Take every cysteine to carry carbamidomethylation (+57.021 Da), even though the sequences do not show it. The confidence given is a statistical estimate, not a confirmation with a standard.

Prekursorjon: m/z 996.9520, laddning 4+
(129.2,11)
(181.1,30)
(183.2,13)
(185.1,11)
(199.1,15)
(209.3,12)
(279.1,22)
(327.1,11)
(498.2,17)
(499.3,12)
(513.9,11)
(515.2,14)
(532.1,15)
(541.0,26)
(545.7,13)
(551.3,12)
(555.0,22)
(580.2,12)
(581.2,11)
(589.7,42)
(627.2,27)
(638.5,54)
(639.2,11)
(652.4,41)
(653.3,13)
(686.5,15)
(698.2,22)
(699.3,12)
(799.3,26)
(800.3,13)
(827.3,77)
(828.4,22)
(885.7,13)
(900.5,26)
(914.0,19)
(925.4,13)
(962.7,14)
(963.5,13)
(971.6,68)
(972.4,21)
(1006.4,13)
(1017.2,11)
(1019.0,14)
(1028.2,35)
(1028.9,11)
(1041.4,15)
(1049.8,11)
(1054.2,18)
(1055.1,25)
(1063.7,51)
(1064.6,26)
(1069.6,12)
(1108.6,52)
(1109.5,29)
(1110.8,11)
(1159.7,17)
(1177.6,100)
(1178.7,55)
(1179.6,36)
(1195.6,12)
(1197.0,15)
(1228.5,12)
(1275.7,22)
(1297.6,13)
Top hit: SSWHEAEPNKDEEEGTDLAIEDGAVPT[Phospho]PTFTTFQR (prob. 0.98)
Formula: C169H251N44O66P | Explained intensity: 52% | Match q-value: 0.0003 | Order not fixed by the main ion series: S1-W3, P8-T16, I20-V25, P26-P28, T32-F33, Q34-R35
Annotation: [(1177.6, "y10-H3PO4"), (827.3, "b7"), (971.6, "b17²⁺"), (638.5, "y10²⁺"), (1063.7, "b19²⁺"), (589.7, "y9²⁺ or y10-H3PO4²⁺"), (652.4, "y5"), (1028.2, "b18²⁺"), (181.1, "b3²⁺"), (627.2, "b5"), (900.5, "y7"), (799.3, "y6"), (1275.7, "y10"), (698.2, "b6"), (828.4, "b7 13C"), (914.0, "b16²⁺"), (498.2, "b4"), (1019.0, "b18-H2O²⁺"), (653.3, "y5 13C"), (800.3, "y6 13C"), (551.3, "y4"), (1228.5, "b33³⁺"), (699.3, "b6 13C")]

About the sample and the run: Material from Saccharomyces cerevisiae was analysed. Cleaved with trypsin. Measurements were performed with Orbitrap Fusion Lumos as the instrument. Fragment m/z values are accurate only to about 0.5.